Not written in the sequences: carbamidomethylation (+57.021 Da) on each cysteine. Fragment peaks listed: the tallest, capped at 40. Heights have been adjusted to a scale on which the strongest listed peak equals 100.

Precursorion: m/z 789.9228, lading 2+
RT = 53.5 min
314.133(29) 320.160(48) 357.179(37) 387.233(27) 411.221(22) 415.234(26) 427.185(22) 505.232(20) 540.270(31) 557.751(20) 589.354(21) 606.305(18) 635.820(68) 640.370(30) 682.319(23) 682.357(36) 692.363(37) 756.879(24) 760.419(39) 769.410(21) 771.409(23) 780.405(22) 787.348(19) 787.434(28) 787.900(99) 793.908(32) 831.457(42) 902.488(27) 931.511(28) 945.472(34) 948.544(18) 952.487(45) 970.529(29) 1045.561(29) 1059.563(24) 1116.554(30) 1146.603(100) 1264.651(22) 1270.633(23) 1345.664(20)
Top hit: FATLSQDNLLTDIK - probable
Calculated mass: 1577.8301 Da | Bond coverage: 5 of 13 | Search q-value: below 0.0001 | Order not fixed by the main ion series: F1-T3, D7-L9, L10-K14
Marked peaks: 589.35 y5, 931.51 y8, 1059.56 y9, 1146.60 y10, 320.16 b3, 415.23 b4-H2O

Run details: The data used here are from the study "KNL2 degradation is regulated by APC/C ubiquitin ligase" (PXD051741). The sample under study is from Arabidopsis thaliana. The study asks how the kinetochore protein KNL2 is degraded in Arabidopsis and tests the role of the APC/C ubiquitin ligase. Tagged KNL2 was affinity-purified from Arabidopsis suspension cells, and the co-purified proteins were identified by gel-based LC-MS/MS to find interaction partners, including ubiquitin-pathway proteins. The sample: extract: IgG bead affinity purification, in-gel tryptic digest. Protein digestion was performed with trypsin. The instrument used was maXis.